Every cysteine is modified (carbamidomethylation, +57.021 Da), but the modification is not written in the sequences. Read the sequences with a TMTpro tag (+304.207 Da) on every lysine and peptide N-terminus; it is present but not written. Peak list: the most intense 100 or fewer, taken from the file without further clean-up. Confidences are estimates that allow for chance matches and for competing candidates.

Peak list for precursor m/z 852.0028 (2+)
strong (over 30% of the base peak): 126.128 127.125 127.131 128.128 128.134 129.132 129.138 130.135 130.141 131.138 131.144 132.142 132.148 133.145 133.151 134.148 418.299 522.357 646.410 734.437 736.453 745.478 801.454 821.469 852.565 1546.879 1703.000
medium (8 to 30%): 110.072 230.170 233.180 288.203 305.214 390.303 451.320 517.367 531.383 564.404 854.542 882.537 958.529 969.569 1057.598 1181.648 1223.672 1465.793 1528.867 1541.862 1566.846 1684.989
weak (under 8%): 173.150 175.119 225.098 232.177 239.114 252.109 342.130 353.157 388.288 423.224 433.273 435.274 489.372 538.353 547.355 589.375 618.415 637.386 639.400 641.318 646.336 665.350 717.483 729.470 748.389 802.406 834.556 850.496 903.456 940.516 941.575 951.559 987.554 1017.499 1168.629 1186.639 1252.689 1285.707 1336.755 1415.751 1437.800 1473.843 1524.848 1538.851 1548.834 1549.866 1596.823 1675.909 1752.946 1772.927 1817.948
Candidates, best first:
* LVEVHSPDAK (prob. 0.99)
PTMs: only the fixed ones
Error: -0.0 ppm
Intensity explained: 74%
From protein: Beta-1-syntrophin-like (LOC103061860, A0A9F2WKH7)
Fragment annotation:
130.14	reporter ion
130.14	reporter ion
1703.00	prec
131.14	reporter ion
129.13	reporter ion
132.15	reporter ion
131.14	reporter ion
128.13	reporter ion
132.14	reporter ion
127.13	reporter ion
734.44	y4
133.15	reporter ion
134.15	reporter ion
127.13	reporter ion
129.14	reporter ion
418.30	b1
128.13	reporter ion
133.15	reporter ion
646.41	b3
126.13	reporter ion
745.48	b4
821.47	y5
522.36	y2
451.32	y1
882.54	b5
958.53	y6
969.57	b6
110.07	Imm-H
517.37	b2
305.21	tag ion
390.30	a1
1181.65	b8
854.54	a5
1057.60	y7
1285.71	y9
1186.64	y8
941.58	a6
717.48	a4
618.42	a3
951.56	b6-18
637.39	y3
940.52	y6-18
1252.69	b9
489.37	a2
225.10	internal-HS
1168.63	y8-18

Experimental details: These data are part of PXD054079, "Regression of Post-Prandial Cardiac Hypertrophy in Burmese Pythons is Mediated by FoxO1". Derived from Python bivittatus. Ventricle lysed in SDS buffer, reduced/alkylated, SP3 digestion with Lys-C/trypsin, TMTpro 16-plex labelling, high-pH reversed-phase fractionation into 12 fractions, nano C18 LC on Q Exactive HF-X, HCD MS2 data-dependent top-15. Digest: trypsin. Spectrometer: Q Exactive HF-X. Fragment peaks have been charge-reduced to 1+ wherever their charge could be determined.